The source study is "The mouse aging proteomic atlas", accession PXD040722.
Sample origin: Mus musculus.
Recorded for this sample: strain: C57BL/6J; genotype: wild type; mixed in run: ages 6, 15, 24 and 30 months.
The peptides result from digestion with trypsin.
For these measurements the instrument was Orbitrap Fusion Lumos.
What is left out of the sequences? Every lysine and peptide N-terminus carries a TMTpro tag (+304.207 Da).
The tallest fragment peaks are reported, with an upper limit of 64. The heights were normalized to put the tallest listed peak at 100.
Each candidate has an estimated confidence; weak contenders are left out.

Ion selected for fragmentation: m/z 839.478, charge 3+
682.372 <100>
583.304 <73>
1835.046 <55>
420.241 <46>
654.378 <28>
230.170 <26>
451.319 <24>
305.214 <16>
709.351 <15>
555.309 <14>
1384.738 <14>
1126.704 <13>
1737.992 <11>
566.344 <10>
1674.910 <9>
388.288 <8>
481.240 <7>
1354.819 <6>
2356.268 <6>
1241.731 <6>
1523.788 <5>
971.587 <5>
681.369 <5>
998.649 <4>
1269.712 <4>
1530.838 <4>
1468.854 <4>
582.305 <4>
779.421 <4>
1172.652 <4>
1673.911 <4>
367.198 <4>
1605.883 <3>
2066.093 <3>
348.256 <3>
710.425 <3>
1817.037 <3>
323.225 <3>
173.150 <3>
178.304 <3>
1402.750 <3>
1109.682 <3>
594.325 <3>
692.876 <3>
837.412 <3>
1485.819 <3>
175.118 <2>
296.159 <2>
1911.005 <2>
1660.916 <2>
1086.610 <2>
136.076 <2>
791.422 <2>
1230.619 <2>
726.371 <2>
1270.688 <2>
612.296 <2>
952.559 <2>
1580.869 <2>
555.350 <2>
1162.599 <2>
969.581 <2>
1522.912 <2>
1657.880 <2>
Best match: DYVPPTANLDQKDK - high, 99%
Formula: C94[13C]21H185N21[15N]6O34
Calculated mass: 2515.4104 Da
Share of listed intensity explained: 73%
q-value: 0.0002
Protein match: Staphylococcal nuclease domain-containing protein 1 (Snd1, Q78PY7)
Residues: 328-341
Organism: Mus musculus
Ions assigned:
  451.319 y1 +K
  566.344 y2 +D
  998.649 y3 +K
  1126.704 y4 +Q
  1241.731 y5 +D
  1354.819 y6 +L
  1468.854 y7 +N
  1737.992 y10 +PTA
  1835.046 y11 +P
  420.241 b1 +D
  583.304 b2 +Y
  682.372 b3 +V
  779.421 b4 +P
  1162.599 b8
  2066.093 b13
  1109.682 y4-NH3
  555.350 y4-NH3++
  1817.037 y11-H2O
  555.309 a2
  654.378 a3
  296.159 PPT internal
  367.198 PPTA internal
  481.240 PPTAN internal
  594.325 PPTANL internal
  612.296 PTANLD internal
  791.422 DQKD internal
  136.076 Y immonium
  305.214 whole tag